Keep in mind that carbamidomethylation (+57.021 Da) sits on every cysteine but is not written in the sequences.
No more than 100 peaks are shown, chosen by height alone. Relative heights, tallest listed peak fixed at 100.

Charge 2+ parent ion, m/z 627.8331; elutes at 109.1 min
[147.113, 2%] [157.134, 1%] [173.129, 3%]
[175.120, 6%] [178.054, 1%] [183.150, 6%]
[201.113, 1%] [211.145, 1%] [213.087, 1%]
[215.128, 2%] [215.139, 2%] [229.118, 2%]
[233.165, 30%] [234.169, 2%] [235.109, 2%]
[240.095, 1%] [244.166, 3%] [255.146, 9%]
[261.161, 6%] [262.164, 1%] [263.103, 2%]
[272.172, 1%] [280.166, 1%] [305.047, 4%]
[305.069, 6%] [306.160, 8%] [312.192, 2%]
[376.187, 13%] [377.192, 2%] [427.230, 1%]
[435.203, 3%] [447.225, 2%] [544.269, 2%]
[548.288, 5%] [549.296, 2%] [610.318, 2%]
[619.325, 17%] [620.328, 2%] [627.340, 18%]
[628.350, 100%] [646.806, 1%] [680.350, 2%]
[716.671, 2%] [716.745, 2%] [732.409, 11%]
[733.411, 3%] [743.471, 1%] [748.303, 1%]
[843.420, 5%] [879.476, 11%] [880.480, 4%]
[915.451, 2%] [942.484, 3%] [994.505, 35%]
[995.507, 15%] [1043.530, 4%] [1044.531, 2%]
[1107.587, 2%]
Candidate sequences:
- FIDFLAIEMR | confident, 99%
Monoisotopic mass: 1253.6478 Da
Mass error: +3.0 ppm
Matched intensity: 49%
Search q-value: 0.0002
Protein's organism: Mus musculus
Marked peaks:
mz,ion
175.12,y1
306.16,y2
435.20,y3
548.29,y4
619.33,y5
732.41,y6
879.48,y7
994.51,y8
1107.59,y9
261.16,b2
376.19,b3
233.17,a2
229.12,int ID
235.11,int DF-28
263.10,int DF
447.23,int DFLA
234.17,a2 13C
262.16,b2 13C
377.19,b3 13C
549.30,y4 13C
620.33,y5 13C
733.41,y6 13C
880.48,y7 13C
995.51,y8 13C

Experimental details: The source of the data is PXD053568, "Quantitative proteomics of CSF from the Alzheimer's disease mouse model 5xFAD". The specimen is from Mus musculus. Conditions of this sample: material: cerebrospinal fluid. Enzyme used for proteolysis: trypsin. Instrument used: Q Exactive HF. Fragmentation used: HCD.